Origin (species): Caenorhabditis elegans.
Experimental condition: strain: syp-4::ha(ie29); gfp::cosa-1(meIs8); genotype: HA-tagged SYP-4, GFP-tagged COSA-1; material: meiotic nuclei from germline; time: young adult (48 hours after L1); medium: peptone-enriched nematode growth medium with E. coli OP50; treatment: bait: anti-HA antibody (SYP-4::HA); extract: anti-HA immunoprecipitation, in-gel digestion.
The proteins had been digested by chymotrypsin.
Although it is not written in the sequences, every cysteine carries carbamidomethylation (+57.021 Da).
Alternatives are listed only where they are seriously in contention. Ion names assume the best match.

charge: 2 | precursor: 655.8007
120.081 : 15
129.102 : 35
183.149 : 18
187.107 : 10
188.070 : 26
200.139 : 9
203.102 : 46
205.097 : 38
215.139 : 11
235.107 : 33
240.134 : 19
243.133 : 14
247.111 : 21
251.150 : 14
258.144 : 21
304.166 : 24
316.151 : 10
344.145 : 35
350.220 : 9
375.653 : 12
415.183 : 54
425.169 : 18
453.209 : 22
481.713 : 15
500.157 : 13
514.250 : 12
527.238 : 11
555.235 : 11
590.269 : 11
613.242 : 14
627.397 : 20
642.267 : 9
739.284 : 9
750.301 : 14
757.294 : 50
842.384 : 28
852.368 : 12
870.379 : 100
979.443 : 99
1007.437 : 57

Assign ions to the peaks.
y1 +W = 205.097, y2 +V = 304.166, b3 +SGI = 258.144, b5 +CH = 555.235, b6 +S = 642.267, b7 +D = 757.294, b8 +L = 870.379, b9 +H = 1007.437, b3-H2O = 240.134, b7-H2O = 739.284, b8-H2O = 852.368, a5 = 527.238, a8 = 842.384, a9 = 979.443, int. SDL = 316.151, int. LHV = 350.220, int. HSDL = 453.209, int. CHSD = 500.157

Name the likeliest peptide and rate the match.
SGICHSDLHVW
Confidence: very high, 99%

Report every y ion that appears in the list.
y1 and y2.